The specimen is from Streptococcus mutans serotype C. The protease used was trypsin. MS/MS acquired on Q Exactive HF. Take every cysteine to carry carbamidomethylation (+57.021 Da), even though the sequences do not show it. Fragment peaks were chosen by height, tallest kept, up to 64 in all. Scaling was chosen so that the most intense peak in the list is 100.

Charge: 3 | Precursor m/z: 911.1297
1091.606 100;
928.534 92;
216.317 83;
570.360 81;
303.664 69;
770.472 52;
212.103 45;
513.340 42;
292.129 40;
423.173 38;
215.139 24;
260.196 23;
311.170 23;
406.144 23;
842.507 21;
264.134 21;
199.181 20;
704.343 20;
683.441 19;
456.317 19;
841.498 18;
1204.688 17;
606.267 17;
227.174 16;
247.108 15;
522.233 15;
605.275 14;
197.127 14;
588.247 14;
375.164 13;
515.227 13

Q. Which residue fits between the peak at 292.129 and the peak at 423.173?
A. Observed difference: 131.044. Matching residue: methionine (M). Residue mass: 131.040.

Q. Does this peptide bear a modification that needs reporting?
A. No.

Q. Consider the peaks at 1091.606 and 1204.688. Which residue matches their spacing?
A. Observed difference: 113.082. Matching residue: leucine or isoleucine (L/I). Residue mass: 113.084.

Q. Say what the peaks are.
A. 260.196 (y2) | 456.317 (y4) | 513.340 (y5) | 570.360 (y6) | 683.441 (y7) | 770.472 (y8) | 841.498 (y9) | 928.534 (y10) | 1091.606 (y11) | 1204.688 (y12) | 292.129 (b2) | 423.173 (b3) | 522.233 (b4) | 406.144 (b3-17) | 605.275 (b5-18) | 606.267 (b5-17) | 704.343 (b6-18) | 264.134 (a2) | 197.127 (PV internal) | 212.103 (PN internal) | 215.139 (TL internal) | 311.170 (GGPV internal) | 375.164 (PNY internal)

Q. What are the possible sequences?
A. QYMVTVGTDPNYGTLYSASLGGPVIK [0.99]

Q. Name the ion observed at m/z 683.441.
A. What appears at m/z 683.441 is y7, namely the last 7 residues (LGGPVIK), charge 1+.

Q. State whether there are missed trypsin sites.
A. No missed cleavages.

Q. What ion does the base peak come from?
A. m/z 1091.606 is assigned as y11, that is, the last 11 residues (YSASLGGPVIK), charge 1+.